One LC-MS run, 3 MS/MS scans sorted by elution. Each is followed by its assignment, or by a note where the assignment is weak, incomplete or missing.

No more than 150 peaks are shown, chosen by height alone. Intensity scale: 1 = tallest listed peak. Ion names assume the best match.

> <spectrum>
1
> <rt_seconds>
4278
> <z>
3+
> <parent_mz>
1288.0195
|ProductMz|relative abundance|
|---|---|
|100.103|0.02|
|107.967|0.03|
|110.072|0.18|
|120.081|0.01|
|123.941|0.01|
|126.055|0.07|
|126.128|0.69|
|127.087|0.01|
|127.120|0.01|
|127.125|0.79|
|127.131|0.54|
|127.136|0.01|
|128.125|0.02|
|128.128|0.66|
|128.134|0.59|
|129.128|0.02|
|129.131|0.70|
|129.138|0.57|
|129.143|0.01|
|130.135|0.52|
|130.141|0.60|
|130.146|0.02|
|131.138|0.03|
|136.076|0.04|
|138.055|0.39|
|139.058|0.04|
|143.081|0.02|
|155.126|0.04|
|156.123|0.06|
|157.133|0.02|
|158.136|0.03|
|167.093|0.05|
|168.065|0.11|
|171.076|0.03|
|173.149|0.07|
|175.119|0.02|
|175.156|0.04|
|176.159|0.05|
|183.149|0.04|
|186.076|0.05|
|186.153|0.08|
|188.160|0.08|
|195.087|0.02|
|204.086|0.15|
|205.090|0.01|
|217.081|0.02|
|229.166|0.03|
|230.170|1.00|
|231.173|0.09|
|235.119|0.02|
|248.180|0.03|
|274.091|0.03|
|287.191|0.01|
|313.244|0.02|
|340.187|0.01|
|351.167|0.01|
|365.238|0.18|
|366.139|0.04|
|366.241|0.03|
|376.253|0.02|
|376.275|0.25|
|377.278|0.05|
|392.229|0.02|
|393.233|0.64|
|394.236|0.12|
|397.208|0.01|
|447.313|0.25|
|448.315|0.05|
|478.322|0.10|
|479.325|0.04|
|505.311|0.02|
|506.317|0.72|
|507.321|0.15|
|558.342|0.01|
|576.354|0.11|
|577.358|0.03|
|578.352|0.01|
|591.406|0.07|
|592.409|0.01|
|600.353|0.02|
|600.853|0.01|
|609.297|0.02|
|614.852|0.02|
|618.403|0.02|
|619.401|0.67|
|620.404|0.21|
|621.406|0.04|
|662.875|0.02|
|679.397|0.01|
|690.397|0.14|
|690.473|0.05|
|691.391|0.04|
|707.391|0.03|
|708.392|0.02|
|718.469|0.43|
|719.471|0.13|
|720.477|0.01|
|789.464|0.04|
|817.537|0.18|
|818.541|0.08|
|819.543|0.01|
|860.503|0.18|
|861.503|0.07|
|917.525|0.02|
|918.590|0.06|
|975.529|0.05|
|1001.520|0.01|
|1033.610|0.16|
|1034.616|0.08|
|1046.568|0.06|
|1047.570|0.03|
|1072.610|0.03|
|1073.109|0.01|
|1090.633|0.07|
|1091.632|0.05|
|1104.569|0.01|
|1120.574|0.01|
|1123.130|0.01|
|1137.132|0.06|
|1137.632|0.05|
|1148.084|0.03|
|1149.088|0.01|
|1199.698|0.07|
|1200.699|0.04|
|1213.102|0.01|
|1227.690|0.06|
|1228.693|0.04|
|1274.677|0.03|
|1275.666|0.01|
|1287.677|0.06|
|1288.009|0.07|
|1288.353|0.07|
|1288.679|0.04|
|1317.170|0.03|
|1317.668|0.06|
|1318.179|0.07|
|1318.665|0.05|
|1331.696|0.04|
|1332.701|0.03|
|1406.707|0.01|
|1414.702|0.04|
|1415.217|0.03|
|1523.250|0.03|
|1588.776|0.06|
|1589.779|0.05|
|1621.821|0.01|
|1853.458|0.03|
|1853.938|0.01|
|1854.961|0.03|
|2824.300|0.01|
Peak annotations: 376.275 is y1 +K[TMT6plex]; 447.313 is y2 +A; 576.354 is y3 +E; 690.397 is y4 +N; 789.464 is y5 +V; 860.503 is y6 +A; 975.529 is y7 +D; 1104.569 is y8 +E; 1274.677 is y10 +GL; 1331.696 is y11 +G; 1588.776 is y13 +PC[Carbamidomethyl]; 1148.084 is y17²⁺; 1621.821 is y26²⁺; 393.233 is b1 +[TMT6plex]-Y; 506.317 is b2 +L; 619.401 is b3 +I; 718.469 is b4 +V; 817.537 is b5 +V; 918.590 is b6 +T; 1033.610 is b7 +D; 1090.633 is b8 +G; 1227.690 is b9 +H; 662.875 is b10²⁺ +P; 1072.610 is b15²⁺; 1137.132 is b16²⁺ +E; 558.342 is y3-H2O; 365.238 is a1; 478.322 is a2; 591.406 is a3; 690.473 is a4; 1199.698 is a9; 1287.677 is precursor³⁺; 167.093 is internal GH-CO; 195.087 is internal GH; 217.081 is internal TD; 235.119 is internal HP; 340.187 is internal PLE; 397.208 is internal PLEG; 578.352 is internal GYK[TMT6plex]; 707.391 is internal EGYK[TMT6plex]; 917.525 is internal PLEGYK[TMT6plex]; 110.072 is imm(H); 136.076 is imm(Y); 230.170 is whole tag; 126.128 is reporter; 127.120 is reporter; 127.125 is reporter; 127.131 is reporter; 127.136 is reporter; 128.125 is reporter; 128.128 is reporter; 128.134 is reporter; 129.128 is reporter; 129.131 is reporter; 129.138 is reporter; 129.143 is reporter; 130.135 is reporter; 130.141 is reporter; 130.146 is reporter; 131.138 is reporter; 231.173 is whole tag+i; 366.241 is a1+i; 377.278 is y1+i; 394.236 is b1+i; 448.315 is y2+i; 479.325 is a2+i; 507.321 is b2+i; 577.358 is y3+i; 592.409 is a3+i; 620.404 is b3+i; 621.406 is b3+2i; 708.392 is internal EGYK[TMT6plex]+i; 719.471 is b4+i; 720.477 is b4+2i; 818.541 is b5+i; 819.543 is b5+2i; 861.503 is y6+i; 1034.616 is b7+i; 1073.109 is b15²⁺+i; 1091.632 is b8+i; 1137.632 is b16²⁺+i; 1200.699 is a9+i; 1228.693 is b9+i; 1288.009 is precursor³⁺+i; 1288.353 is precursor³⁺+2i; 1288.679 is precursor³⁺+3i; 1332.701 is y11+i; 1589.779 is y13+i
Assignment: [TMT6plex]-YLIVVTDGHPLEGYK[TMT6plex]EPC[Carbamidomethyl]GGLEDAVNEAK[TMT6plex] picked at isotope +1
Probability: 0.99
PTMs: a TMT 6/10/11-plex tag on the N-terminus, a TMT 6/10/11-plex tag on K15, carbamidomethylation on C18 and a TMT 6/10/11-plex tag on K29
Share of listed intensity explained: 85%
Precursor neutral mass: 3861.037 Da (M+1 peak)

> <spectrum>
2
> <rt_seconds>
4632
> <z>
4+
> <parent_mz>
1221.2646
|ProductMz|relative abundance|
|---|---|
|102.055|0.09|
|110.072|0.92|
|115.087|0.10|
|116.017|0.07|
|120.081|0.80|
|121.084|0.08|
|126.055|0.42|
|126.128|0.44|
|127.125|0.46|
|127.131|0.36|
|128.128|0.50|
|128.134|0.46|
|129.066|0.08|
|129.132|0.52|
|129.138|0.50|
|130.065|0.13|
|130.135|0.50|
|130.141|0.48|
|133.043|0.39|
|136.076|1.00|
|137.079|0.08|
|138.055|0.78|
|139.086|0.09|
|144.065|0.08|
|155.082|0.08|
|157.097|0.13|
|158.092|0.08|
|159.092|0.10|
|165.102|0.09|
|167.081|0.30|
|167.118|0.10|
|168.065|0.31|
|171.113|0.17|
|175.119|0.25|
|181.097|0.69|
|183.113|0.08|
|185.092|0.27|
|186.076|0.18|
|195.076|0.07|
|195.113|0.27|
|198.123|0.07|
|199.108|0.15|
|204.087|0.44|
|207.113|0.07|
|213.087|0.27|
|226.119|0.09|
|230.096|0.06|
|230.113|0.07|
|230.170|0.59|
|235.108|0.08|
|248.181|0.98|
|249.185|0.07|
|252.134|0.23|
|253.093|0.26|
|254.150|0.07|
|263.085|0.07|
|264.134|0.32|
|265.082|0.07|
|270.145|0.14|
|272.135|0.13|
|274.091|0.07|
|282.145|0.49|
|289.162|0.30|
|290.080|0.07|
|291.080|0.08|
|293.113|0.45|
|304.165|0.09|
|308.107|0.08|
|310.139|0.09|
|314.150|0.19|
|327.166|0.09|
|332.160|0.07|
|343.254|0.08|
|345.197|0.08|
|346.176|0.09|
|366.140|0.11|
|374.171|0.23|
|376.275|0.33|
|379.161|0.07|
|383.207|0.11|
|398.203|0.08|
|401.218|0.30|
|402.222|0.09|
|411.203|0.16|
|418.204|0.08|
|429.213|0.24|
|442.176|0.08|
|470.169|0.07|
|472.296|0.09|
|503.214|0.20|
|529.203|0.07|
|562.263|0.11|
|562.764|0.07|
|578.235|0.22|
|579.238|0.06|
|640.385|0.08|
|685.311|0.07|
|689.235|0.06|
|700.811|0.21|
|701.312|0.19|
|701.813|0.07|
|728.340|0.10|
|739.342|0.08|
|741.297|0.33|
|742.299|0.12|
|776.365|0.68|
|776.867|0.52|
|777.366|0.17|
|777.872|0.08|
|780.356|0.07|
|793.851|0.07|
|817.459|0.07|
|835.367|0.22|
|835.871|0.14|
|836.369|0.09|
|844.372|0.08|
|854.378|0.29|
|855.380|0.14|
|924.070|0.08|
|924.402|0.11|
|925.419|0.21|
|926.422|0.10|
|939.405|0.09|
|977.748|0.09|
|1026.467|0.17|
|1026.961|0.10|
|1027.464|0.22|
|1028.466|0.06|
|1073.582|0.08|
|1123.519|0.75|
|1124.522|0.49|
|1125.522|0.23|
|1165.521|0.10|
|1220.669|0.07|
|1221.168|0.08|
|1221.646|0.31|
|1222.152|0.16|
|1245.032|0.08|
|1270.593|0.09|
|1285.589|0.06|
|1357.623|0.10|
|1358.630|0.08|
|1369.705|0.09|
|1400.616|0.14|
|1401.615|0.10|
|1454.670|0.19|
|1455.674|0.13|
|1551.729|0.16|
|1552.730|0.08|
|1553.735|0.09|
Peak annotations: 175.119 is y1 +R; 289.162 is y2 +N; 418.204 is y3 +E; 578.235 is y4 +C[Carbamidomethyl]; 741.297 is y5 +Y; 854.378 is y6 +L; 925.419 is y7 +A; 1026.467 is y8 +T; 1123.519 is y9 +P; 562.263 is y9²⁺; 1270.593 is y10 +F; 1357.623 is y11 +S; 1454.670 is y12 +P; 1551.729 is y13 +P; 776.365 is y13²⁺; 158.092 is y1-NH3; 272.135 is y2-NH3; 1285.589 is b9-H2O; 1400.616 is b10-H2O; 700.811 is b10-H2O²⁺; 793.851 is b11-H2O²⁺; 844.372 is b12-H2O²⁺; 1245.032 is b18-H2O²⁺; 252.134 is internal PTA-H2O; 264.134 is internal PPS-H2O; 270.145 is internal PTA; 282.145 is internal PPS; 314.150 is internal PSF-H2O; 332.160 is internal PSF; 346.176 is internal FPT; 383.207 is internal WTI-H2O; 401.218 is internal WTI; 429.213 is internal PPSF; 442.176 is internal C[Carbamidomethyl]PPS; 529.203 is internal HDFE; 102.055 is imm(E); 110.072 is imm(H); 120.081 is imm(F); 133.043 is imm(C(cam)); 136.076 is imm(Y); 159.092 is imm(W); 230.170 is whole tag; 126.128 is reporter; 127.125 is reporter; 127.131 is reporter; 128.128 is reporter; 128.134 is reporter; 129.132 is reporter; 129.138 is reporter; 130.135 is reporter; 130.141 is reporter; 121.084 is imm(F)+i; 137.079 is imm(Y)+i; 402.222 is internal WTI+i; 562.764 is y9²⁺+i; 579.238 is y4+i; 701.312 is b10-H2O²⁺+i; 701.813 is b10-H2O²⁺+2i; 742.299 is y5+i; 776.867 is y13²⁺+i; 777.366 is y13²⁺+2i; 777.872 is y13²⁺+3i; 855.380 is y6+i; 926.422 is y7+i; 1027.464 is y8+i; 1028.466 is y8+2i; 1124.522 is y9+i; 1125.522 is y9+2i; 1358.630 is y11+i; 1401.615 is b10-H2O+i; 1455.674 is y12+i; 1552.730 is y13+i; 1553.735 is y13+2i
Assignment: [TMT6plex]-Q[Deamidated]VYEVHDSDDWTIHDFEC[Carbamidomethyl]PMEC[Carbamidomethyl]FC[Carbamidomethyl]PPSFPTALYC[Carbamidomethyl]ENR
Probability: 0.70
Lower-ranked matches: [TMT6plex]-QVYEVHDSDDWTIHDFEC[Carbamidomethyl]PMEC[Carbamidomethyl]FC[Carbamidomethyl]PPSFPTALYC[Carbamidomethyl]ENR picked at isotope +1 [0.20]
Either deamidation, or the instrument picked a heavier isotope.
Precursor neutral mass: 4881.029 Da

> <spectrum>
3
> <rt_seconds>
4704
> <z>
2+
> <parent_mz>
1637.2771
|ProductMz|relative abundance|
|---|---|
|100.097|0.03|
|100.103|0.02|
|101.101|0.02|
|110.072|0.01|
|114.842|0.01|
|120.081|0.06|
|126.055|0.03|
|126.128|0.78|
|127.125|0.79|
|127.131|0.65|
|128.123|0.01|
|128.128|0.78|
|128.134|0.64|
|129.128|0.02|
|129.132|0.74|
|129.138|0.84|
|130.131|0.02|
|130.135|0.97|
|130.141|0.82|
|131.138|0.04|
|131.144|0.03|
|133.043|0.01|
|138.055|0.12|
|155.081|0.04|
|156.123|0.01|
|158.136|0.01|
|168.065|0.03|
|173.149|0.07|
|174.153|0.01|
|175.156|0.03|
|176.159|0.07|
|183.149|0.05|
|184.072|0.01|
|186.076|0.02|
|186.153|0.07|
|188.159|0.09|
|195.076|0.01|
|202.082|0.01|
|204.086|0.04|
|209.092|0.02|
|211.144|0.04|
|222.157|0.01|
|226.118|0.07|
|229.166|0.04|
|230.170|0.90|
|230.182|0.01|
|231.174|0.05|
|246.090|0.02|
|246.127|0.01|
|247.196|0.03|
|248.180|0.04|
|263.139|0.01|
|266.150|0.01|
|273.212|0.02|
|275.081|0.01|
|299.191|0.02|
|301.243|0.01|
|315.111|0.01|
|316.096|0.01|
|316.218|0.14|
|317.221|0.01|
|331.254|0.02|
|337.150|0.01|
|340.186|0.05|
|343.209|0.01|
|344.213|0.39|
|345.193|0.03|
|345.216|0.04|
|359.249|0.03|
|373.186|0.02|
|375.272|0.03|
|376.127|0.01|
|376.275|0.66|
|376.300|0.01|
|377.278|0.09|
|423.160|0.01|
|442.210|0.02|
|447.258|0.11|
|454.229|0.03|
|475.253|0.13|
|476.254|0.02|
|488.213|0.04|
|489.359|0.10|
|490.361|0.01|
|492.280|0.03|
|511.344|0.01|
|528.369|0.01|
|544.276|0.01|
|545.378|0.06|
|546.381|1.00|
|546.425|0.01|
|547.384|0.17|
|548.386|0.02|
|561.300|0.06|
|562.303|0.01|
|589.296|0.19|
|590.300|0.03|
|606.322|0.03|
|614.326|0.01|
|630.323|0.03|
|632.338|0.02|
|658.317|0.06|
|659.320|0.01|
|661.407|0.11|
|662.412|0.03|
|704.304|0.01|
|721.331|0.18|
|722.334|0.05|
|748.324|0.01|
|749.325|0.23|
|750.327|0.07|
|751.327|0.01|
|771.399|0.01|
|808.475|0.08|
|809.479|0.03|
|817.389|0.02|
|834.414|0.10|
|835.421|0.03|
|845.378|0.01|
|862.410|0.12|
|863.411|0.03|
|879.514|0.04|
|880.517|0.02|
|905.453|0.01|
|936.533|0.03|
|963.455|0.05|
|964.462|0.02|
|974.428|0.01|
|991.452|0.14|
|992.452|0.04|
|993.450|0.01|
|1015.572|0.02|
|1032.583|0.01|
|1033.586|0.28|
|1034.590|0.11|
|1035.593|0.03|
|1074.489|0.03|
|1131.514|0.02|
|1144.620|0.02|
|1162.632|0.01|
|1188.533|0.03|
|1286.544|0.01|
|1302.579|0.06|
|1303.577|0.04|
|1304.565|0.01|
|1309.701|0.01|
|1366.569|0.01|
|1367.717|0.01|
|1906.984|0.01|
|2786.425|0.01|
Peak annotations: 376.275 is y1 +K[TMT6plex]; 489.359 is y2 +L; 546.381 is y3 +G; 661.407 is y4 +D; 808.475 is y5 +F; 879.514 is y6 +A; 936.533 is y7 +G; 1033.586 is y8 +P; 1162.632 is y9 +E; 1309.701 is y10 +F; 1906.984 is y16; 344.213 is b1 +[TMT6plex]-N; 475.253 is b2 +M; 589.296 is b3 +N; 749.325 is b4 +C[Carbamidomethyl]; 862.410 is b5 +I; 991.452 is b6 +E; 1366.569 is b10; 359.249 is y1-NH3; 528.369 is y3-H2O; 1015.572 is y8-H2O; 1144.620 is y9-H2O; 845.378 is b5-NH3; 974.428 is b6-NH3; 1074.489 is b7-CH4SO; 1131.514 is b8-CH4SO; 1188.533 is b9-CH4SO; 1302.579 is b10-CH4SO; 316.218 is a1; 447.258 is a2; 561.300 is a3; 721.331 is a4; 834.414 is a5; 963.455 is a6; 155.081 is internal PG; 183.149 is internal PL-CO; 184.072 is internal NS-H2O; 202.082 is internal NS; 211.144 is internal PL; 226.118 is internal PGA; 246.090 is internal MN; 275.081 is internal NC[Carbamidomethyl]; 340.186 is internal PLE; 373.186 is internal PGAF; 376.127 is internal M[Oxidation]GGN; 454.229 is internal NPLE; 488.213 is internal PGAFD; 120.081 is imm(F); 133.043 is imm(C(cam)); 230.170 is whole tag; 126.128 is reporter; 127.125 is reporter; 127.131 is reporter; 128.123 is reporter; 128.128 is reporter; 128.134 is reporter; 129.128 is reporter; 129.132 is reporter; 129.138 is reporter; 130.131 is reporter; 130.135 is reporter; 130.141 is reporter; 131.138 is reporter; 131.144 is reporter; 231.174 is whole tag+i; 317.221 is a1+i; 345.216 is b1+i; 377.278 is y1+i; 476.254 is b2+i; 490.361 is y2+i; 547.384 is y3+i; 548.386 is y3+2i; 562.303 is a3+i; 590.300 is b3+i; 662.412 is y4+i; 722.334 is a4+i; 750.327 is b4+i; 751.327 is b4+2i; 809.479 is y5+i; 835.421 is a5+i; 863.411 is b5+i; 880.517 is y6+i; 964.462 is a6+i; 992.452 is b6+i; 993.450 is b6+2i; 1034.590 is y8+i; 1035.593 is y8+2i; 1303.577 is b10-CH4SO+i
Assignment: [TMT6plex]-NMNC[Carbamidomethyl]IEM[Oxidation]GGNPLENSGFEPGAFDGLK[TMT6plex] picked at isotope +1
Probability: 0.95
PTMs: a TMT 6/10/11-plex tag on the N-terminus, carbamidomethylation on C4, oxidation on M7 and a TMT 6/10/11-plex tag on K26
Share of listed intensity explained: 91%
Precursor neutral mass: 3272.540 Da (M+1 peak)

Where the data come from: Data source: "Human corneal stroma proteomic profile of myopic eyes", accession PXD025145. Sample from Homo sapiens. The proteins underwent trypsin digestion. The spectra come from Q Exactive, and fragmentation was by HCD.